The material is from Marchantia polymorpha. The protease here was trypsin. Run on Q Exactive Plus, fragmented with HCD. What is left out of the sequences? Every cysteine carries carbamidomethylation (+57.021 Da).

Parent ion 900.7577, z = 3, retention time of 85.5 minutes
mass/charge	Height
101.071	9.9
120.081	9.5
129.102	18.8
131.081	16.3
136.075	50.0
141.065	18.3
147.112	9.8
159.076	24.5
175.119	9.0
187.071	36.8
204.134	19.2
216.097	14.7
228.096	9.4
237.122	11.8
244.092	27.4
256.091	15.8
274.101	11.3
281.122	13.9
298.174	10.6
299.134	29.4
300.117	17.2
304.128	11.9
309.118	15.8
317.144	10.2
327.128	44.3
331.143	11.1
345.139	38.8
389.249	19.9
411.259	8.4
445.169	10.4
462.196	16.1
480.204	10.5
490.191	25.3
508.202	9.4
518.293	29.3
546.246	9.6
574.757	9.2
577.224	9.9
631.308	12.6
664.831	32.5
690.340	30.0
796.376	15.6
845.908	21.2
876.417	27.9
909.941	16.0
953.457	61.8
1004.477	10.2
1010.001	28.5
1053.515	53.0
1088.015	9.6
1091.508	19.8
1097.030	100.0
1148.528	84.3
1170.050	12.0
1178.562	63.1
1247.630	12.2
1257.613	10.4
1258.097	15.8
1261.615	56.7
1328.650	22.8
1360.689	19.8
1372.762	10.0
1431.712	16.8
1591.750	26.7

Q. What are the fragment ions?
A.
147.112  y1+
204.134  y2+
389.249  y4+
518.293  y5+
690.340  y7+
876.417  y8+
1004.477  y9+
1091.508  y10+
1148.528  y11+
1261.615  y12+
631.308  y12++
1360.689  y13+
1431.712  y14+
1591.750  y15+
796.376  y15++
845.908  y16++
909.941  y17++
953.457  y18++
1010.001  y19++
1053.515  y20++
1097.030  y21++
1178.562  y22++
187.071  b2+
244.092  b3+
345.139  b4+
508.202  b5+
129.102  y1-H2O+
1088.015  y21-H2O++
1170.050  y22-NH3++
327.128  b4-H2O+
490.191  b5-H2O+
577.224  b6-H2O+
159.076  a2+
216.097  a3+
317.144  a4+
480.204  a5+
256.091  internal-DGT-H2O
274.101  internal-DGT
331.143  internal-VCA
101.071  Q immonium
136.075  Y immonium

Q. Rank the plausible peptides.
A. ADGTYSSLSQVCAVLGSQWGDEGKGK [0.99]